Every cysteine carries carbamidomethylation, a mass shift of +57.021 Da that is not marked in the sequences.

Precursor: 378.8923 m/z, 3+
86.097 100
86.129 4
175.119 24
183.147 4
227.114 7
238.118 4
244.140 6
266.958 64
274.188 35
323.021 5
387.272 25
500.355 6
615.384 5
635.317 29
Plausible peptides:
1. SRYLDLIVR - near certain
Modifications: none
Monoisotopic mass: 1133.6557 Da
Precursor mass error: -0.5 ppm
Share of listed intensity explained: 74%
Backbone bonds with an ion: 6 of 8
Protein match: Lysine--tRNA ligase (lysS, A0ACD4B866)
Position in protein: 178-186
Labelled peaks: 175.119 = y1 | 274.188 = y2 | 387.272 = y3 | 500.355 = y4 | 615.384 = y5 | 244.140 = b2 | 635.317 = b5 | 227.114 = b2-NH3 | 86.097 = imm(L/I)

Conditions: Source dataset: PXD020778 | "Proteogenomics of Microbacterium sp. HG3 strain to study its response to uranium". organism=Microbacterium sp. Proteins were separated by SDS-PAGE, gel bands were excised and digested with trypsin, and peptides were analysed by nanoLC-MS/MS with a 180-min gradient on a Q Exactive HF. Protease used: trypsin. For these measurements the instrument was Q Exactive HF.